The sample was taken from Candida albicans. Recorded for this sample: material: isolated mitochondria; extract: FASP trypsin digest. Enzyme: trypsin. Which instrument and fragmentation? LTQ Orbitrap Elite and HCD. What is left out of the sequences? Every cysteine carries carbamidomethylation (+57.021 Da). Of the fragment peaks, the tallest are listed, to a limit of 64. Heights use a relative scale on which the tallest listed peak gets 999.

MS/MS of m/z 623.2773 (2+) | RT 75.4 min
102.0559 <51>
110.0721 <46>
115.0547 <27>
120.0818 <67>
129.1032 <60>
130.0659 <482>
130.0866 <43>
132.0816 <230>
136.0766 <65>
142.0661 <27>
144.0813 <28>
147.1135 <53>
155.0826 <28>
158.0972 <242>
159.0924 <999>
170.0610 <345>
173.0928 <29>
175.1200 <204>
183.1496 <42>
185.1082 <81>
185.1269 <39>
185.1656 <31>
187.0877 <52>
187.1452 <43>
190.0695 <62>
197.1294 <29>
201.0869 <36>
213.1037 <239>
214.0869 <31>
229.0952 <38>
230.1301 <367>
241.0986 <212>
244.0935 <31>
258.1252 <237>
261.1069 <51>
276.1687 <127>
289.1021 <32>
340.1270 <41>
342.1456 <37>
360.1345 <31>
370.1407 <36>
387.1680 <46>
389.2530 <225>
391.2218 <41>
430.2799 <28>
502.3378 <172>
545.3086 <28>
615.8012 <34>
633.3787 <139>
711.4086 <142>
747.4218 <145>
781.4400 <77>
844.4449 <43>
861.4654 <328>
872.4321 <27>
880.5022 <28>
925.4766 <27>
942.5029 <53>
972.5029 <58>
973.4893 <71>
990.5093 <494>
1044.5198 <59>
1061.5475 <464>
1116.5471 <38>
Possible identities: {"WAYETFGDEK": 0.55, "none of these": 0.45}
Labelled peaks: [(102.0559, "immonium E"), (120.0818, "immonium F"), (129.1032, "y1-H2O"), (130.0866, "y1-NH3"), (136.0766, "immonium Y"), (147.1135, "y1"), (159.0924, "immonium W"), (230.1301, "a2"), (258.1252, "b2")]